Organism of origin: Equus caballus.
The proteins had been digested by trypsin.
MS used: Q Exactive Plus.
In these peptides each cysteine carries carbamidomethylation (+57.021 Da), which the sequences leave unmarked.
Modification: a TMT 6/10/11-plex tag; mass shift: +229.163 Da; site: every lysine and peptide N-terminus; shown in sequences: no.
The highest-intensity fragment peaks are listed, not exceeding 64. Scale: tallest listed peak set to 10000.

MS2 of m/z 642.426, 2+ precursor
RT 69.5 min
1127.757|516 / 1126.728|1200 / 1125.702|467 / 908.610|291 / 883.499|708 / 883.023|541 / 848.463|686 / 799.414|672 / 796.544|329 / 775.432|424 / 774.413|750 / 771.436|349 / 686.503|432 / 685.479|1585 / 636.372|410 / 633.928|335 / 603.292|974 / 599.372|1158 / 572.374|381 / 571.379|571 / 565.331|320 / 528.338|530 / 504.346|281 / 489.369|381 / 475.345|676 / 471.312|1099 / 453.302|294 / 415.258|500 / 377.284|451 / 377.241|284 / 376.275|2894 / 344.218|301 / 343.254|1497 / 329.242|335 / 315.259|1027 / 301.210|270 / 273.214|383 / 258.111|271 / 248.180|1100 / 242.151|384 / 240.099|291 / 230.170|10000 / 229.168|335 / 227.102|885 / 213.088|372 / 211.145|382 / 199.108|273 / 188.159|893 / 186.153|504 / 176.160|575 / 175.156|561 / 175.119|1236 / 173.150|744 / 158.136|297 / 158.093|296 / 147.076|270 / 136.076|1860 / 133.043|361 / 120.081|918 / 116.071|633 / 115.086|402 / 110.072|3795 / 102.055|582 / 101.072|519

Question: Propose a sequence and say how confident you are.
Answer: LQQPLVK
Reliability: 0.95
Runners-up: none

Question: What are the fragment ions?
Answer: 101.07 = Q immonium, 230.17 = cleaved tag, 315.26 = a(1), 343.25 = b(1), 376.28 = y(1), 453.30 = b(2)-H2O, 471.31 = b(2), 475.35 = y(2), 571.38 = a(3), 599.37 = b(3), 685.48 = y(4)